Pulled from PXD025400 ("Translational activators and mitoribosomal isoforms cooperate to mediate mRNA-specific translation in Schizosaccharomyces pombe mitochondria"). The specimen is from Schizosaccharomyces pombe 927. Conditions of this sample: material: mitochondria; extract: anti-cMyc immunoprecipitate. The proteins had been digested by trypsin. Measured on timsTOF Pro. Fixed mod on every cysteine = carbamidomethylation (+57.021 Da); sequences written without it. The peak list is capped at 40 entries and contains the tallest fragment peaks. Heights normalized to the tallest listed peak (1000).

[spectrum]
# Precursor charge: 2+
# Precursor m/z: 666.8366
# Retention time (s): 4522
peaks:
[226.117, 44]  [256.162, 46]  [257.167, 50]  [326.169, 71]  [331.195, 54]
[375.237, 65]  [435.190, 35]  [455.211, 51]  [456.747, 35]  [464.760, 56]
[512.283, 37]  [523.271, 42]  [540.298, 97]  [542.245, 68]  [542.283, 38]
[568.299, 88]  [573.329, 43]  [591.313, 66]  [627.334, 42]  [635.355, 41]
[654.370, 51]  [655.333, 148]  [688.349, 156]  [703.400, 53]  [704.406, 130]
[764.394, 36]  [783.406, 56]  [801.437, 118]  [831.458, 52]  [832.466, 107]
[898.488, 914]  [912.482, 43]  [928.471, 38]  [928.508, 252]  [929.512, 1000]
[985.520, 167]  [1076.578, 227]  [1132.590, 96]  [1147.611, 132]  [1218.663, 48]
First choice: AEFSPLDELSPK
Conf.: secure, 99%
PTMs: none
Formula: C60H93N13O21
Calculated mass: 1331.6609 Da
Mass error: -1.7 ppm
Matched intensity: 40%
Bonds covered: 7 of 11
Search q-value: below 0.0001
Protein match: Uncharacterized protein C553.06 (SPCC553.06, O74943)
Location: 160-171
Taxon: Schizosaccharomyces pombe
Ions assigned: int(PLD) at 326.169; y(3) at 331.195; b(4) at 435.190; int(PLDE) at 455.211; int(PLDEL) at 568.299; y(5) at 573.329; int(PLDELS) at 655.333; y(6) at 688.349; y(7) at 801.437; y(8) at 898.488; y(9) at 985.520; y(10) at 1132.590